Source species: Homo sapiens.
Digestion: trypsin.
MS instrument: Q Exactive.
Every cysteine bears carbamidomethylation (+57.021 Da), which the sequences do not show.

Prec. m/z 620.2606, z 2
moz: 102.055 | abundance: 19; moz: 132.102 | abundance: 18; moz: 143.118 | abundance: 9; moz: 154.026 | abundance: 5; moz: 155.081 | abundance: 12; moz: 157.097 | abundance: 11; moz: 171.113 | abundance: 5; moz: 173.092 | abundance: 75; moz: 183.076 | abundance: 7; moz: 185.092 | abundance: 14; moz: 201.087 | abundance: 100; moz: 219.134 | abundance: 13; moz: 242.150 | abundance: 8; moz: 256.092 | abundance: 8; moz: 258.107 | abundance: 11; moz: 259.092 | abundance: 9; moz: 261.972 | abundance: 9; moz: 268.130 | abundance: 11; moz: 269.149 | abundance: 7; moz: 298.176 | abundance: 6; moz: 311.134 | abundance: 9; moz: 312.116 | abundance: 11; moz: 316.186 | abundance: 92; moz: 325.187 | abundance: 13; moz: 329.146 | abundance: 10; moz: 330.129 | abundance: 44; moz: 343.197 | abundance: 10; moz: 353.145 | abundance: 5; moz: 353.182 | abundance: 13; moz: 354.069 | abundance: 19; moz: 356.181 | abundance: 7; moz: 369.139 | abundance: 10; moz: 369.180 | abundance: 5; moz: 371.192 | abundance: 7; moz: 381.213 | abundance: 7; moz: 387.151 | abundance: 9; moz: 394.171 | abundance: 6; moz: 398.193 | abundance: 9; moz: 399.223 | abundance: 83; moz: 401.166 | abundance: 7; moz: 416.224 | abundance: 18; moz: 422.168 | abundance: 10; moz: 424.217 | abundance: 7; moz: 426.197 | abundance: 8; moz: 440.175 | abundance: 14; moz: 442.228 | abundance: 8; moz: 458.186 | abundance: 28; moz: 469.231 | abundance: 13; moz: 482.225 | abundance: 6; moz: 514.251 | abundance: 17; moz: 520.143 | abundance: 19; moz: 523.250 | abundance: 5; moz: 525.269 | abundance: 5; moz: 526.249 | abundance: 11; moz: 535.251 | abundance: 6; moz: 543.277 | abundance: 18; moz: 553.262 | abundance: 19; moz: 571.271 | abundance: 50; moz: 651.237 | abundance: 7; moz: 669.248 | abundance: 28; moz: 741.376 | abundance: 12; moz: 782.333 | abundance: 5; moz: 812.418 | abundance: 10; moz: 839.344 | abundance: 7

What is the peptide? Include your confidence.
AEEAGIGDT(+79.97)PSL (confidence 0.99)

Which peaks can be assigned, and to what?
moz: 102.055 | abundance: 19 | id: imm E; moz: 132.102 | abundance: 18 | id: y1+; moz: 143.118 | abundance: 9 | id: int(GI-CO); moz: 154.026 | abundance: 5 | id: ?; moz: 155.081 | abundance: 12 | id: ?; moz: 157.097 | abundance: 11 | id: int(PS-CO); moz: 171.113 | abundance: 5 | id: int(GI); moz: 173.092 | abundance: 75 | id: a2+; moz: 183.076 | abundance: 7 | id: b2-H2O+; moz: 185.092 | abundance: 14 | id: int(PS); moz: 201.087 | abundance: 100 | id: b2+; moz: 219.134 | abundance: 13 | id: y2+; moz: 242.150 | abundance: 8 | id: int(AGI); moz: 256.092 | abundance: 8 | id: ?; moz: 258.107 | abundance: 11 | id: int(EAG); moz: 259.092 | abundance: 9 | id: int(EE); moz: 261.972 | abundance: 9 | id: ?; moz: 268.130 | abundance: 11 | id: ?; moz: 269.149 | abundance: 7 | id: ?; moz: 298.176 | abundance: 6 | id: y3-H2O+; moz: 311.134 | abundance: 9 | id: ?; moz: 312.116 | abundance: 11 | id: b3-H2O+; moz: 316.186 | abundance: 92 | id: y3+; moz: 325.187 | abundance: 13 | id: ?; moz: 329.146 | abundance: 10 | id: ?; moz: 330.129 | abundance: 44 | id: b3+; moz: 343.197 | abundance: 10 | id: ?; moz: 353.145 | abundance: 5 | id: ?; moz: 353.182 | abundance: 13 | id: ?; moz: 354.069 | abundance: 19 | id: int(GDT(+79.97)); moz: 356.181 | abundance: 7 | id: ?; moz: 369.139 | abundance: 10 | id: ?; moz: 369.180 | abundance: 5 | id: ?; moz: 371.192 | abundance: 7 | id: int(EAGI); moz: 381.213 | abundance: 7 | id: ?; moz: 387.151 | abundance: 9 | id: int(EEAG); moz: 394.171 | abundance: 6 | id: ?; moz: 398.193 | abundance: 9 | id: ?; moz: 399.223 | abundance: 83 | id: y4-H3PO4+; moz: 401.166 | abundance: 7 | id: b4+; moz: 416.224 | abundance: 18 | id: ?; moz: 422.168 | abundance: 10 | id: ?; moz: 424.217 | abundance: 7 | id: ?; moz: 426.197 | abundance: 8 | id: ?; moz: 440.175 | abundance: 14 | id: b5-H2O+; moz: 442.228 | abundance: 8 | id: ?; moz: 458.186 | abundance: 28 | id: b5+; moz: 469.231 | abundance: 13 | id: ?; moz: 482.225 | abundance: 6 | id: ?; moz: 514.251 | abundance: 17 | id: y5-H3PO4+; moz: 520.143 | abundance: 19 | id: ?; moz: 523.250 | abundance: 5 | id: ?; moz: 525.269 | abundance: 5 | id: ?; moz: 526.249 | abundance: 11 | id: ?; moz: 535.251 | abundance: 6 | id: ?; moz: 543.277 | abundance: 18 | id: a6+; moz: 553.262 | abundance: 19 | id: b6-H2O+; moz: 571.271 | abundance: 50 | id: b6+; moz: 651.237 | abundance: 7 | id: y6-H2O+; moz: 669.248 | abundance: 28 | id: y6+; moz: 741.376 | abundance: 12 | id: y8-H3PO4+; moz: 782.333 | abundance: 5 | id: y7+; moz: 812.418 | abundance: 10 | id: y9-H3PO4+; moz: 839.344 | abundance: 7 | id: ?

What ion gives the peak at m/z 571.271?
Ion: b6+. m/z: 571.271. Corresponds to the first 6 residues (AEEAGI), charge 1+.

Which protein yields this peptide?
Microtubule-associated protein tau (MAPT, P10636), residues 103 to 114.